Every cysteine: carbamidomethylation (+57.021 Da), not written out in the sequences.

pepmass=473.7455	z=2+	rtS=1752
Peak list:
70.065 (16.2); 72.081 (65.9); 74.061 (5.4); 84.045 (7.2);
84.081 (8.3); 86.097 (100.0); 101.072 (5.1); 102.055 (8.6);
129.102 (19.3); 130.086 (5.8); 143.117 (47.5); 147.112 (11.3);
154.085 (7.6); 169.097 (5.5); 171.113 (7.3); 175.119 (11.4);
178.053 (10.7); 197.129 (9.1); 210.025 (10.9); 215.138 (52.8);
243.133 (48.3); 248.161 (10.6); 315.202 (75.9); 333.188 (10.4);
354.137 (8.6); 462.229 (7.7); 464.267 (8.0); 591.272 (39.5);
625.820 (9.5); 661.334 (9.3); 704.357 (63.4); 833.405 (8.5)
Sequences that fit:
1. LEIEEASR (99%)
Modified residues: none
Calculated monoisotopic mass: 945.4767 Da
Intensity explained: 50%
Cleavages seen: 6 of 7
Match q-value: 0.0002
From protein: 6-deoxyerythronolide-B synthase (RAM_03155, A0A9R0NR57)
Species: Amycolatopsis mediterranei
Observed mass: 945.476 Da
Order taken from the database: A6-S7
What each peak is: 86.097 imm L/I, 704.357 y(6), 215.138 a(2), 243.133 b(2), 591.272 y(5), 175.119 y(1), 333.188 y(3), 102.055 imm E, 833.405 y(7), 462.229 y(4), 84.045 imm E-H2O

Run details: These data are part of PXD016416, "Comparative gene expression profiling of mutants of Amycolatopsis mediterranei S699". The sample material stems from Amycolatopsis mediterranei S699. The sample: material: cells. Digested with trypsin. Instrument for these spectra: Q Exactive.